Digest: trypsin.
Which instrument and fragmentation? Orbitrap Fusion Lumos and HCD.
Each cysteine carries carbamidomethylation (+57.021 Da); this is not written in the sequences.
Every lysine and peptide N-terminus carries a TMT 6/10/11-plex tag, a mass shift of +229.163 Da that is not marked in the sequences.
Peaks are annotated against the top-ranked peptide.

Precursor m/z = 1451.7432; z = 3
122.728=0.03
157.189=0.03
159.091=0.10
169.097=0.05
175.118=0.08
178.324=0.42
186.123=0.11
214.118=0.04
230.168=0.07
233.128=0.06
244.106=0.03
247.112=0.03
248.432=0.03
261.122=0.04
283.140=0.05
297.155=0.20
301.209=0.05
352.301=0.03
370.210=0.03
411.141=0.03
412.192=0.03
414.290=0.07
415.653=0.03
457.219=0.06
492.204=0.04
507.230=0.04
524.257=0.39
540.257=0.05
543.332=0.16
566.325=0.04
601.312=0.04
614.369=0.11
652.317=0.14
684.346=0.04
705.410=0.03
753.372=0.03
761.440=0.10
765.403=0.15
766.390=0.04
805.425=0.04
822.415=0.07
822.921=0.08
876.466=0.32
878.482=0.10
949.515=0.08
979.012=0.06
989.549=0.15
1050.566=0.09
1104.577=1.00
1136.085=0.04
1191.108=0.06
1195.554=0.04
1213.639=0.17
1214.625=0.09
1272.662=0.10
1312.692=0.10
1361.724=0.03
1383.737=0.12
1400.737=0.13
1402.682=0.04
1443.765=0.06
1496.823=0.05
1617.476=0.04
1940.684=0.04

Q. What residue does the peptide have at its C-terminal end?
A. That is arginine (R).

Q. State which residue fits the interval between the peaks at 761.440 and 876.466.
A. Subtraction gives 115.026, which matches the residue mass of aspartate (D) (115.027).

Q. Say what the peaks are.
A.
175.118,y1+
524.257,y4+
652.317,y5+
765.403,y6+
878.482,y7+
949.515,y8+
1050.566,y9+
1213.639,y10+
1312.692,y11+
1383.737,y12+
1496.823,y13+
301.209,b1+
414.290,b2+
543.332,b3+
614.369,b4+
761.440,b5+
876.466,b6+
989.549,b7+
1104.577,b8+
1272.662,b10+
1400.737,b11+
507.230,y4-NH3+
1191.108,y22-NH3++
169.097,internal-PA
186.123,internal-VN-CO
214.118,internal-VN
233.128,internal-PY-CO
244.106,internal-WG
261.122,internal-PY
283.140,internal-PAN
297.155,internal-PAQ
370.210,internal-GVNV
457.219,internal-WGVN
540.257,internal-PAQWG
159.091,imm W
230.168,cleaved tag

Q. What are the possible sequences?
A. ALEAFDLDPAQWGVNVQPYSGSPANLAVYTALLQPHDR (confidence 0.99)

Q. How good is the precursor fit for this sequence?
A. The theoretical m/z is 1451.7429, which gives an error of +0.2 ppm.

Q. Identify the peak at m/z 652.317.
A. Assignment for m/z 652.317: y5+, i.e. the last 5 residues (QPHDR), charge 1+.